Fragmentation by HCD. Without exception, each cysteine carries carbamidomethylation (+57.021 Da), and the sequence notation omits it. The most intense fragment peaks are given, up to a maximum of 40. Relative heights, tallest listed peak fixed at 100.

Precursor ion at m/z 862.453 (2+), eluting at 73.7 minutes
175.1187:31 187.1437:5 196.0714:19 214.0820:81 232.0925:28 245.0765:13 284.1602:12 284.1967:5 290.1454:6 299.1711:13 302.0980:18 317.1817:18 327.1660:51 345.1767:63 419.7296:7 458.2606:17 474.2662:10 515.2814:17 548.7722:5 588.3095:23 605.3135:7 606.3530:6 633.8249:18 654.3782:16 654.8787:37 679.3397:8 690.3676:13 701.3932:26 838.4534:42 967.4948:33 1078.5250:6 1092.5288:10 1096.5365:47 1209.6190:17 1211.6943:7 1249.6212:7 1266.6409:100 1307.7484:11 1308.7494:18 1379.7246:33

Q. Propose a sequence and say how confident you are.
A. [+43.0058]-STLLGLEEHLNALDR
How sure: confident
Other possibilities: nothing close

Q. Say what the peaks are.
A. y1 175.12, b2-H2O 214.08, b2 232.09, internal LLG 284.20, y2 290.15, internal LNA 299.17, a3 317.18, b3-H2O 327.17, b3 345.18, y7(2+) 419.73, b4 458.26, y4 474.27, b5 515.28, y9(2+) 548.77, y5 588.31, y10(2+) 605.31, y11(2+) 633.82, y12(2+) 690.37, y6 701.39, y7 838.45, y8 967.49, y9-H2O 1078.53, y9 1096.54, y10 1209.62, y11-NH3 1249.62, y11 1266.64, y12 1379.72

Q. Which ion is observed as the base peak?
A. The ion at m/z 1266.6409 is y11, corresponding to the last 11 residues (GLEEHLNALDR), charge 1+.